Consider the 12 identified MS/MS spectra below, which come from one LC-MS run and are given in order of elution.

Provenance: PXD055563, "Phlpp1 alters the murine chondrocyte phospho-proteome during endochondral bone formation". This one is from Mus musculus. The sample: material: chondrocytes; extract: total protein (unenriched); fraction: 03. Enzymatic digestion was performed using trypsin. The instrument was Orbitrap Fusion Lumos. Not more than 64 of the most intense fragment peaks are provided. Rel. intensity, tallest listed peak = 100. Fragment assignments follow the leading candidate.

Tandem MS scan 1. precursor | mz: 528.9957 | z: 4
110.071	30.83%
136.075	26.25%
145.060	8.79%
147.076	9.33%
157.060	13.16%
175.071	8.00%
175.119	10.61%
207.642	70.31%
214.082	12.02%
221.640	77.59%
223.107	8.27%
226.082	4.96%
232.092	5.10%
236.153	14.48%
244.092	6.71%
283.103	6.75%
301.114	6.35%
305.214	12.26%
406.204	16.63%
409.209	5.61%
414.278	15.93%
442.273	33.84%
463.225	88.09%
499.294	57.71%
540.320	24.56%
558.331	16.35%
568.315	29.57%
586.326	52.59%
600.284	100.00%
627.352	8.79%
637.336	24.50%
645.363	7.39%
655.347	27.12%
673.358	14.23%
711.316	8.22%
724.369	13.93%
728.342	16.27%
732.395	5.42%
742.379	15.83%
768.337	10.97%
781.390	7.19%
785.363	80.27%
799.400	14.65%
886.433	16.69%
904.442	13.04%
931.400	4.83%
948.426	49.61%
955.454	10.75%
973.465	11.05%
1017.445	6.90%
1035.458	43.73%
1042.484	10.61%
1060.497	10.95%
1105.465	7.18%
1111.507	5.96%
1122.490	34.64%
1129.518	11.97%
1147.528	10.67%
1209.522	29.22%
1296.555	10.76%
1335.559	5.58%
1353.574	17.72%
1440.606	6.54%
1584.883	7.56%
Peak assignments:
y6 600.28
y5 463.23
y8 785.36
b1++ 221.64
b2 499.29
b3 586.33
y9 948.43
y10 1035.46
y11 1122.49
b1 442.27
immonium H 110.07
b3-H2O 568.32
y12 1209.52
b4-H2O 655.35
immonium Y 136.08
y14 1353.57
b7-H2O 886.43
y4 406.20
a3 558.33
y7 728.34
a1 414.28
b5-H2O 742.38
b6-H2O 799.40
b4 673.36
int(SS-H2O) 157.06
b7 904.44
cleaved tag 305.21
int(GSS-H2O) 214.08
b8-H2O 973.47
y8-NH3 768.34
b9-H2O 1060.50
y13 1296.56
b10-H2O 1147.53
y1 175.12
int(SS-CO) 147.08
int(GS) 145.06
y7-NH3 711.32
int(SS) 175.07
a4 645.36
y11-NH3 1105.47
y10-H2O 1017.45
y15 1440.61
b6++ 409.21
y14-H2O 1335.56
int(GSS) 232.09
y9-NH3 931.40
Peptide: (+304.21)-HGSSSGSSSSYGQHGSGSR
Certainty: 0.99
Next best: -

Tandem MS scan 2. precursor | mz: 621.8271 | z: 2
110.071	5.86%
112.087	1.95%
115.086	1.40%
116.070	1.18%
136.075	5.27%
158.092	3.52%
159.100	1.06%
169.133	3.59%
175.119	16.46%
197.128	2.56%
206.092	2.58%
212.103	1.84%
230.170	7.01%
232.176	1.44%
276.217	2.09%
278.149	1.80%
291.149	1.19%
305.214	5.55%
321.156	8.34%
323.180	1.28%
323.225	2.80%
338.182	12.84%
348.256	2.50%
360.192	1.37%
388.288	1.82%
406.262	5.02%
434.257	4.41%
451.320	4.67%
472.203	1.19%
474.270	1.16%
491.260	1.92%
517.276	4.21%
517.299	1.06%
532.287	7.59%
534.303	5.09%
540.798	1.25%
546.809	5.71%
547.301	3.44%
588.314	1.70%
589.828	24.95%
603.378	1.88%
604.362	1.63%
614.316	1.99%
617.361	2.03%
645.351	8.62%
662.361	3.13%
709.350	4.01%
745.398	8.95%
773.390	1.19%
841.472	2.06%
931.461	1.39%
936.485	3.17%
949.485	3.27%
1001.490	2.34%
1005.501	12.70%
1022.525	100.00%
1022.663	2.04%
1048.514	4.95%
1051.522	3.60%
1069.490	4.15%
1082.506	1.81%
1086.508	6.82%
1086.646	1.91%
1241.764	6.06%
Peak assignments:
parent-CH4SO++ 589.83
y1 175.12
y2 338.18
y6-CH4SO 745.40
b3-CH4SO 645.35
y2-NH3 321.16
cleaved tag 305.21
immonium Y 136.08
y4 534.30
a1 406.26
b1 434.26
y4-NH3 517.28
b3 709.35
y1-NH3 158.09
y5 662.36
b5-CH4SO 841.47
immonium R-NH3 112.09
int(PVY) 360.19
Peptide: (+304.21)-EM(+15.99)QPVYR
Certainty: 0.98
Next best: -

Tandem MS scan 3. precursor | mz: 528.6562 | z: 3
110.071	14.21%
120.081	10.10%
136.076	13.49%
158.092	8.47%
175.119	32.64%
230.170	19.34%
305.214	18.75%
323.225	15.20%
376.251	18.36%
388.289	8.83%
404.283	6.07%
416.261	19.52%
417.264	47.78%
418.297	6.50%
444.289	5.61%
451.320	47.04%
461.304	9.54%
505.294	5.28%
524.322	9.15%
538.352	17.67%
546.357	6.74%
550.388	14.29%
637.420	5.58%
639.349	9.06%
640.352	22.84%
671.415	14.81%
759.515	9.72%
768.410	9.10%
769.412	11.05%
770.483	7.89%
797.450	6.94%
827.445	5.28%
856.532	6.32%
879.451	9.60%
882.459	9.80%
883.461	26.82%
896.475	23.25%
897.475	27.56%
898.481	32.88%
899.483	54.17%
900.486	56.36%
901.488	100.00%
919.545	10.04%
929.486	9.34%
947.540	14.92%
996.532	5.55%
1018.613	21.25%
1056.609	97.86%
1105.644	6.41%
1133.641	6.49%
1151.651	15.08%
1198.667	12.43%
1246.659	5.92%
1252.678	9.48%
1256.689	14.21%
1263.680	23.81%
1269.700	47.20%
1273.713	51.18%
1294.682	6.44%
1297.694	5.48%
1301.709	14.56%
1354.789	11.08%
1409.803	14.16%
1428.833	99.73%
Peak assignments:
y1 451.32
cleaved tag 305.21
y2 538.35
b5 947.54
b3-NH3 671.42
a5 919.55
b4-NH3 770.48
y4 797.45
b7 1133.64
y7-H2O 1105.64
y3 637.42
Peptide: (+304.21)-RLNVC(+57.02)VSK(+304.21)
Certainty: 0.90
Next best: -

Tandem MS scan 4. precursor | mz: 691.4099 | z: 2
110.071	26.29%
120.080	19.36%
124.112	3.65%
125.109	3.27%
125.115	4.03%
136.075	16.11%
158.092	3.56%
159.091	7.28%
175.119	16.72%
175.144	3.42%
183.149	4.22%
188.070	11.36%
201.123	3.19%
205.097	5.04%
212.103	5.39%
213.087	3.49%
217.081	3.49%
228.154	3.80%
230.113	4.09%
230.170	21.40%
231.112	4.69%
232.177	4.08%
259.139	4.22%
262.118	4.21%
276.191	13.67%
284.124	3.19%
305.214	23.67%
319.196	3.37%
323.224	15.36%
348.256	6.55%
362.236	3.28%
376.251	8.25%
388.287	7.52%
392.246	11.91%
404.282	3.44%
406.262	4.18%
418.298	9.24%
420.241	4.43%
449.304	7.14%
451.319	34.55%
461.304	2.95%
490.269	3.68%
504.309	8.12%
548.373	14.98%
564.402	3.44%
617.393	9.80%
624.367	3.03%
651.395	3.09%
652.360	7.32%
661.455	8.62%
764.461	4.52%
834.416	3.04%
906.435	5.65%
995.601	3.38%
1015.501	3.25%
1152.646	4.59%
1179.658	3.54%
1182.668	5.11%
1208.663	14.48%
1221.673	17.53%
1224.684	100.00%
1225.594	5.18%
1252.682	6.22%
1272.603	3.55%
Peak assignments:
cleaved tag 305.21
immonium F 120.08
y1 175.12
b3 617.39
b1 376.25
b2 504.31
a1 348.26
b4 764.46
y2-NH3 259.14
y1-NH3 158.09
Peptide: (+304.21)-AQLFTQITR
Certainty: 0.90
Next best: -

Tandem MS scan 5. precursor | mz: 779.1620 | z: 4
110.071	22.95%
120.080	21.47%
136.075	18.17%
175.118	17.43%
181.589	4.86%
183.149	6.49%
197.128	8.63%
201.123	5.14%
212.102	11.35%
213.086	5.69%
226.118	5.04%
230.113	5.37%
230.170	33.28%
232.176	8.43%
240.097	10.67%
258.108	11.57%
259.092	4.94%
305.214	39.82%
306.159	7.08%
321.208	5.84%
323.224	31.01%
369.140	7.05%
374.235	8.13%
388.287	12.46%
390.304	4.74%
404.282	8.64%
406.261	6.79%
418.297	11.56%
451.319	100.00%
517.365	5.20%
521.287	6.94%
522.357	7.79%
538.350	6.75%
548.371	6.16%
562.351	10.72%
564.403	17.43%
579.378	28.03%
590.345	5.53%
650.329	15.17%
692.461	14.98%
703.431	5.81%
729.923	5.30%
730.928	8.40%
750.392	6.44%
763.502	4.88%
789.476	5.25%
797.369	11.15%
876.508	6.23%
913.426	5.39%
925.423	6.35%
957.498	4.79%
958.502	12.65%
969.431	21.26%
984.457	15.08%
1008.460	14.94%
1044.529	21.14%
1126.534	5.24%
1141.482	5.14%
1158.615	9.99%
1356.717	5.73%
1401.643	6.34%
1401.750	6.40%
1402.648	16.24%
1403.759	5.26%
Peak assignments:
y1 451.32
cleaved tag 305.21
y2 579.38
b3 650.33
y3 692.46
b6-H2O 1008.46
b4 797.37
y2-NH3 562.35
b2 521.29
b5 925.42
y10-NH3++ 729.92
y4 763.50
Peptide: (+304.21)-SEEM(+15.99)QTVQQEQILQETQALQK(+304.21)
Certainty: 0.90
Next best: -

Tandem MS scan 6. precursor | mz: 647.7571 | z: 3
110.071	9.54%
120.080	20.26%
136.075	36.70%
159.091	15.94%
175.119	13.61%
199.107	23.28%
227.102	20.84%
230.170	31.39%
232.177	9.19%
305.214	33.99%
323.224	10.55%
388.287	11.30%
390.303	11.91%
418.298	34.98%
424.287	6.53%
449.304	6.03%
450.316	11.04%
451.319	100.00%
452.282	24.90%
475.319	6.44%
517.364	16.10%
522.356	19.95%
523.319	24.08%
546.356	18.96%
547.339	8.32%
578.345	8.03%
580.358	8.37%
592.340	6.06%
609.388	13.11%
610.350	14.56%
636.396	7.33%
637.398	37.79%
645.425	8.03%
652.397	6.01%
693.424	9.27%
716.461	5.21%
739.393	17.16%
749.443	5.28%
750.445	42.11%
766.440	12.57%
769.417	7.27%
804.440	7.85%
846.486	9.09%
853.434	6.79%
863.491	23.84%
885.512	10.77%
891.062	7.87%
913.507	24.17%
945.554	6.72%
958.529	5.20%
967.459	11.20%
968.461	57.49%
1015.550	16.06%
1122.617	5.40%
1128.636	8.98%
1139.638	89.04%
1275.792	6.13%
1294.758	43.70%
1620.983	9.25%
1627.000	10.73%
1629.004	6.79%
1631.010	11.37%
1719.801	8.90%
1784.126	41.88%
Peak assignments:
y1 451.32
b1 418.30
cleaved tag 305.21
a1 390.30
b5 846.49
b2 547.34
b6 945.55
Peptide: (+304.21)-IEGLEVLK(+304.21)K(+304.21)
Certainty: 0.90
Next best: -
Further peaks fit a co-eluting peptide: (+304.21)-IGAFGYMEC(+57.02)SAK(+304.21)/3 at m/z 648.01, with b2 475.32, y2 522.36, b3 546.36, y3 609.39, b4 693.42, b5 750.45, y4 769.42, b6 913.51

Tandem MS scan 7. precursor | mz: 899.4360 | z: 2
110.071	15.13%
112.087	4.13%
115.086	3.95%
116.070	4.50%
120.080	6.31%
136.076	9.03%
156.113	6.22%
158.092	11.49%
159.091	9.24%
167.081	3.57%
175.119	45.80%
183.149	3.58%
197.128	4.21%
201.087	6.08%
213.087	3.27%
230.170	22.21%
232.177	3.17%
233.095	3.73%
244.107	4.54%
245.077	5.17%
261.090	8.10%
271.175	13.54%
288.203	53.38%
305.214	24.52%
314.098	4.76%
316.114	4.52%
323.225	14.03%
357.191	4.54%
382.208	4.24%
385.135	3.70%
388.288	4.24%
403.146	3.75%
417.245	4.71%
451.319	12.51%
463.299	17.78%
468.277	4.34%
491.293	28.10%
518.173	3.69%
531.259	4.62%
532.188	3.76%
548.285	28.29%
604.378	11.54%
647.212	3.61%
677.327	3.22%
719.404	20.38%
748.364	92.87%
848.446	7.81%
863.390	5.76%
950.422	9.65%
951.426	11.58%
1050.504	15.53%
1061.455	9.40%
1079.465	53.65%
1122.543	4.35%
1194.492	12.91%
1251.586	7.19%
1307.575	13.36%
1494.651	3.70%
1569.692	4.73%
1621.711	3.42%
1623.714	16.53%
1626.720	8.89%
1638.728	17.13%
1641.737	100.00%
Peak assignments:
y6 748.36
y9 1079.47
y2 288.20
y1 175.12
y4 548.29
b1 491.29
cleaved tag 305.21
b3 719.40
a1 463.30
b6 1050.50
y2-NH3 271.18
y11 1307.58
y10 1194.49
y8 13C 951.43
b2 604.38
y1-NH3 158.09
y8 950.42
y9-H2O 1061.46
immonium W 159.09
int(EM) 261.09
b4 848.45
int(AE) 201.09
y7 863.39
int(DE) 245.08
y3 417.25
y4-NH3 531.26
int(DAE) 316.11
immonium R-NH3 112.09
int(ESDA) 403.15
int(EM-CO) 233.10
y5 677.33
Peptide: (+304.21)-WLDESDAEMELR
Certainty: 0.99
Next best: -

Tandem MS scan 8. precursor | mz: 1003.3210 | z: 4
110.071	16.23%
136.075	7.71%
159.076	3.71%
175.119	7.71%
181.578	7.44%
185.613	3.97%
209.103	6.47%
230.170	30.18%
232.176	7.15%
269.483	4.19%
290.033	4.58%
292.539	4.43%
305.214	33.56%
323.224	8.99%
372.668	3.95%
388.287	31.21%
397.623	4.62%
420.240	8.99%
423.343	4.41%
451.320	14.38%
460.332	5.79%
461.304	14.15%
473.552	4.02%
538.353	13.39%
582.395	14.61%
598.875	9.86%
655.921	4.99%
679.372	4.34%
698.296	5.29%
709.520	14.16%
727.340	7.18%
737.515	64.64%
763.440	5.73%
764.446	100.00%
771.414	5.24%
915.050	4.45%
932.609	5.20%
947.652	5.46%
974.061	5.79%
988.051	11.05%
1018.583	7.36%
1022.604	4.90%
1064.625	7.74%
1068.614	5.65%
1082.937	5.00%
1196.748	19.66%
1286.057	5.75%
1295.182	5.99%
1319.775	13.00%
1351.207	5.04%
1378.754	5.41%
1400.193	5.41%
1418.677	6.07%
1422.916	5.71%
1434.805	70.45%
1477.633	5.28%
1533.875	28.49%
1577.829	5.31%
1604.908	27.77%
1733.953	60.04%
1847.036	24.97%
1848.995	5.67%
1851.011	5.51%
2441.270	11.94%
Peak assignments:
y4 764.45
b7 1434.81
b1 737.52
b10 1733.95
cleaved tag 305.21
b8 1533.88
b9 1604.91
b11 1847.04
y5 1196.75
immonium H 110.07
y1 451.32
a1 709.52
y2 538.35
b6 1319.78
b16 2441.27
b12++ 988.05
y5++ 598.88
y12++ 1018.58
int(HA) 209.10
y7 1422.92
b3 947.65
int(PLQEDD) 698.30
b15+++ 771.41
b18++ 1351.21
b20+++ 1082.94
Peptide: (+304.21)-K(+304.21)PLQEDDVAEIQHAEEFLIK(+304.21)PESK(+304.21)
Certainty: 0.99
Next best: -

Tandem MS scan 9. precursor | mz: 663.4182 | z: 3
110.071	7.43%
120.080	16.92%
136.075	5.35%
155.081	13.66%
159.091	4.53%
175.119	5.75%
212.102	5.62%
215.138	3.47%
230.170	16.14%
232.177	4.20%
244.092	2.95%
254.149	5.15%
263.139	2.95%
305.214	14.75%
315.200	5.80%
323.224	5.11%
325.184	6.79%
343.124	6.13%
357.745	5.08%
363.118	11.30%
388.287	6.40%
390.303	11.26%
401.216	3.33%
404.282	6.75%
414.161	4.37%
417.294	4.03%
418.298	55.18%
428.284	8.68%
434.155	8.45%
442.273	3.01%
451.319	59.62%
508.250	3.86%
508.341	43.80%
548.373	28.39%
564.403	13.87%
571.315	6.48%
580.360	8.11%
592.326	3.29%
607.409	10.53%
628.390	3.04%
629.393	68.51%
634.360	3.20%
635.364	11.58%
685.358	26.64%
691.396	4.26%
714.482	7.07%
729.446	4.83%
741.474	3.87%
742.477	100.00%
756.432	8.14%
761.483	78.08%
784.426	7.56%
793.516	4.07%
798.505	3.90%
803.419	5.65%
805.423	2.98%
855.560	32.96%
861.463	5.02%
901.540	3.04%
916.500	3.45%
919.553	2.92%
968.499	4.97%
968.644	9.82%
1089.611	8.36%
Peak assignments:
b4 742.48
y5 761.48
b3 629.39
y1 451.32
b1 418.30
y2 508.34
b5 855.56
cleaved tag 305.21
int(PG) 155.08
a1 390.30
y3 607.41
b6 968.64
a4 714.48
int(PNI) 325.18
int(PN) 212.10
int(PGV) 254.15
int(LT) 215.14
y7-H2O 901.54
y7 919.55
Peptide: (+304.21)-LPNILLTGTPGVGK(+304.21)
Certainty: 0.99
Next best: -

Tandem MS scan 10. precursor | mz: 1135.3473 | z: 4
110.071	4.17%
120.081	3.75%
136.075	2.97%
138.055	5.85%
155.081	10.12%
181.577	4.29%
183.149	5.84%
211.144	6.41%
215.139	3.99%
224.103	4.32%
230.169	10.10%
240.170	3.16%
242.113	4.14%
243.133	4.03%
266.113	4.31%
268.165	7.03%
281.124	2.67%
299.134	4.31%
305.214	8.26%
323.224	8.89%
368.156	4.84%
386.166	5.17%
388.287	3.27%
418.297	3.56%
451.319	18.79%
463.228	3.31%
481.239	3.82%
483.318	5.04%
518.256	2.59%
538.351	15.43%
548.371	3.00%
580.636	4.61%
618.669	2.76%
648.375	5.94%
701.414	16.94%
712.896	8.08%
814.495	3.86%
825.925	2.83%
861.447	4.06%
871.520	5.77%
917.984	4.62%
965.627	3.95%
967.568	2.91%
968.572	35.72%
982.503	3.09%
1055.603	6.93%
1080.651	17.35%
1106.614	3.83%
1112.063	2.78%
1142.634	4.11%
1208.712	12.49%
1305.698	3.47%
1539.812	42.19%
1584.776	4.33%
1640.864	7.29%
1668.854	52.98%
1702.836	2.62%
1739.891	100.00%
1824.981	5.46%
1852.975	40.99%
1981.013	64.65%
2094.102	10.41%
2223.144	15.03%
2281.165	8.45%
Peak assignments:
b10 1739.89
b9 1668.85
b8 1539.81
b11 1852.98
y6 968.57
y1 451.32
b4 1080.65
y3 701.41
y2 538.35
b5 1208.71
int(GP) 155.08
b15 2281.17
cleaved tag 305.21
b7++ 712.90
a9 1640.86
int(GPL) 268.17
y7 1055.60
int(PL) 211.14
b6++ 648.38
int(PL-CO) 183.15
y5 871.52
a11 1824.98
int(PGSGS) 386.17
b3++ 483.32
b11-H2O++ 917.98
int(PGS-H2O) 224.10
int(PGSG) 299.13
int(PGS) 242.11
y8 1142.63
b10-H2O++ 861.45
int(LE) 243.13
int(LE-CO) 215.14
b3 965.63
y4 814.50
y9 1305.70
b12-H2O++ 982.50
immonium Y 136.08
b9-H2O++ 825.93
int(PGLYS) 518.26
Peptide: (+304.21)-K(+304.21)LDDQSEDEALELEGPLIMPGSGSIYSSPGLYSK(+304.21)
Certainty: 0.98
Next best: -

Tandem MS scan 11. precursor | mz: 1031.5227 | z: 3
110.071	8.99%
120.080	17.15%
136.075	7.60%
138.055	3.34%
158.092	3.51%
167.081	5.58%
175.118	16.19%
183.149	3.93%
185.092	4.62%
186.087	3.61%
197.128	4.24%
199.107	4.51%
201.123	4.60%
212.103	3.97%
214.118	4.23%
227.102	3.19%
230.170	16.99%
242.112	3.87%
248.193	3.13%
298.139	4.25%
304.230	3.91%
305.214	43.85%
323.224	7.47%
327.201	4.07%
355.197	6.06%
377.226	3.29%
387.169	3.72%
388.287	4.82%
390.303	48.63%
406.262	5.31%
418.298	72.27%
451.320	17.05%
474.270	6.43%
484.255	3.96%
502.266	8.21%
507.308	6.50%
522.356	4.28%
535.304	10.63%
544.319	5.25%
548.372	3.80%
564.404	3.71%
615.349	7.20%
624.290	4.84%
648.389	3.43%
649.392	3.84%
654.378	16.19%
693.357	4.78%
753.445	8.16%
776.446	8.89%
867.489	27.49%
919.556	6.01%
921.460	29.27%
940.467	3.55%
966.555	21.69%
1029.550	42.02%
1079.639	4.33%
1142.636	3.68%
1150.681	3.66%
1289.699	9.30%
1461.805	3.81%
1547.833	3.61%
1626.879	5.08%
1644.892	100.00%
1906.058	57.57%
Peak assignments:
cleaved tag 305.21
y8 921.46
b5 867.49
b6 966.56
immonium F 120.08
y1 175.12
b3 654.38
int(PTVGF) 502.27
b4 753.45
b2 507.31
int(PTVG) 355.20
b1 406.26
y5 624.29
b7 1079.64
int(NVI) 327.20
b8 1150.68
y1-NH3 158.09
Peptide: (+304.21)-TTFVNVIASGQFNEDMIPTVGFNMR
Certainty: 0.90
Next best: -

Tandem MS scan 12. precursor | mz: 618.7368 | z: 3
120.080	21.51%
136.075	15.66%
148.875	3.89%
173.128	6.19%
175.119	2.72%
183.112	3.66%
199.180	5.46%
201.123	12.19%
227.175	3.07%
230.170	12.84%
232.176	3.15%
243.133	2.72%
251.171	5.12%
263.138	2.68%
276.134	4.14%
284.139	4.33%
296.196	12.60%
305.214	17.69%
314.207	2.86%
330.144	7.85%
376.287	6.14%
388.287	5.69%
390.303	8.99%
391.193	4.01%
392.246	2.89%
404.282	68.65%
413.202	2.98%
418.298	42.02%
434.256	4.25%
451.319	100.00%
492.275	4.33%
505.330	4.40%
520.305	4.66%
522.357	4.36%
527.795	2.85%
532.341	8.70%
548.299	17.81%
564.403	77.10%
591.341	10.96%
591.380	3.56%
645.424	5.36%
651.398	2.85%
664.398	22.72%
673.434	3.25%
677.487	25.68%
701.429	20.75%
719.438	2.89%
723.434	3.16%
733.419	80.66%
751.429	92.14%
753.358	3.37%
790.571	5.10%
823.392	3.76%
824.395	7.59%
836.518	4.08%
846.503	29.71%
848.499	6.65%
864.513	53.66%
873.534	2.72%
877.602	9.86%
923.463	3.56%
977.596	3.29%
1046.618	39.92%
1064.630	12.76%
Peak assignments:
y1 451.32
b4 751.43
b4-H2O 733.42
y2 564.40
b1 404.28
b5 864.51
b7-H2O 1046.62
b5-H2O 846.50
y3 677.49
b3 664.40
cleaved tag 305.21
immonium Y 136.08
b7 1064.63
int(SII-H2O) 296.20
int(SI) 201.12
y5 877.60
int(SI-CO) 173.13
a1 376.29
int(II-CO) 199.18
y4 790.57
a5 836.52
int(SI-H2O) 183.11
b6 977.60
a4 723.43
int(II) 227.18
int(SII) 314.21
Peptide: (+304.21)-VPYSIISLLLK(+304.21)
Certainty: 0.99
Next best: -